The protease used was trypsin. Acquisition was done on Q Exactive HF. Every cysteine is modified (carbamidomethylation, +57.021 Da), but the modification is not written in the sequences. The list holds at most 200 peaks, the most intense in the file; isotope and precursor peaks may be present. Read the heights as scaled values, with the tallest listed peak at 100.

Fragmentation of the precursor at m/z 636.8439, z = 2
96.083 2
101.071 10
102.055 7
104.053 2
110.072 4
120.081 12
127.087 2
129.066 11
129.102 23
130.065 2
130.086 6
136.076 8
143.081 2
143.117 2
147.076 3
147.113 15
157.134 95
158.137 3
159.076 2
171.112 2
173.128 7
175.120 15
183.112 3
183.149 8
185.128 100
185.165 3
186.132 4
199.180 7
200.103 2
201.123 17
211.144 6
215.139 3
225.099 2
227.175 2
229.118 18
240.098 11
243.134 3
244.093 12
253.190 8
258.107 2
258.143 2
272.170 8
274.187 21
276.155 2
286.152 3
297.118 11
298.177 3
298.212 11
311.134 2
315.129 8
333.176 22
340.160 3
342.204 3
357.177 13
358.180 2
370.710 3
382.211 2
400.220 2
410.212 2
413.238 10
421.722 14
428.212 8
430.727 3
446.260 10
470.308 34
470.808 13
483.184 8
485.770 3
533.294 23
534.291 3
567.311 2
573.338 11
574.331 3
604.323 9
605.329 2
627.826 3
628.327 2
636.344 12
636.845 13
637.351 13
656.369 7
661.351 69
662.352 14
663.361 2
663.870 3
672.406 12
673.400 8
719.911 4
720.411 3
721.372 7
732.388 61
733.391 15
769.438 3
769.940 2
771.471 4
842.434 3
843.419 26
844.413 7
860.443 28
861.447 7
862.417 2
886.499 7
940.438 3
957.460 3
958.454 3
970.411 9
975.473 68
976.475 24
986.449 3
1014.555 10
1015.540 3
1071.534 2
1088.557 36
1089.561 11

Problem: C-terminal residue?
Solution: That is lysine (K).

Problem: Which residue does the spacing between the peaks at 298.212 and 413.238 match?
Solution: For a gap of 115.026, the match is aspartate (D), with residue mass 115.027.

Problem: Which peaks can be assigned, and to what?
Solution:
m/z 101.071: imm Q
m/z 102.055: imm E
m/z 129.066: internal AG
m/z 129.102: y1-H2O+
m/z 130.086: y1-NH3+
m/z 143.117: internal LG-CO
m/z 147.113: y1+
m/z 157.134: a2+
m/z 158.137: a2+ 13C
m/z 159.076: internal AS
m/z 171.112: internal LG
m/z 173.128: internal SL-CO
m/z 183.112: internal SL-H2O
m/z 185.128: b2+
m/z 186.132: b2+ 13C
m/z 199.180: internal LL-CO
m/z 200.103: internal QA
m/z 201.123: internal SL
m/z 227.175: internal LL
m/z 229.118: internal LD
m/z 244.093: internal DQ
m/z 258.143: y2-H2O+
m/z 276.155: y2+
m/z 298.212: b3+
m/z 315.129: internal DQA
m/z 333.176: y3+
m/z 342.204: internal LLD
m/z 357.177: internal LDQ
m/z 358.180: internal LDQ 13C
m/z 413.238: b4+
m/z 421.722: y9-H2O++
m/z 428.212: internal LDQA
m/z 430.727: y9++
m/z 446.260: y4+
m/z 533.294: y5+
m/z 636.845: precursor++
m/z 637.351: precursor++ 13C
m/z 661.351: y7+
m/z 662.352: y7+ 13C
m/z 663.361: y7+ 13C2
m/z 732.388: y8+
m/z 733.391: y8+ 13C
m/z 842.434: y9-H2O+
m/z 843.419: y9-NH3+
m/z 860.443: y9+
m/z 861.447: y9+ 13C
m/z 957.460: y10-H2O+
m/z 958.454: y10-NH3+
m/z 975.473: y10+
m/z 976.475: y10+ 13C
m/z 1071.534: y11-NH3+
m/z 1088.557: y11+
m/z 1089.561: y11+ 13C

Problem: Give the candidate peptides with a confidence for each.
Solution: ALLDQAGASLGEK (confidence 0.99)

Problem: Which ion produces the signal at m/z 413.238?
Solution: The annotation at m/z 413.238 is b4+, which stands for the first 4 residues (ALLD), charge 1+.

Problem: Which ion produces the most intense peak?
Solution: The signal at m/z 185.128 is annotated b2+: the first 2 residues (AL), charge 1+.

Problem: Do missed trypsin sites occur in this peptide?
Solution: Missed cleavages: none.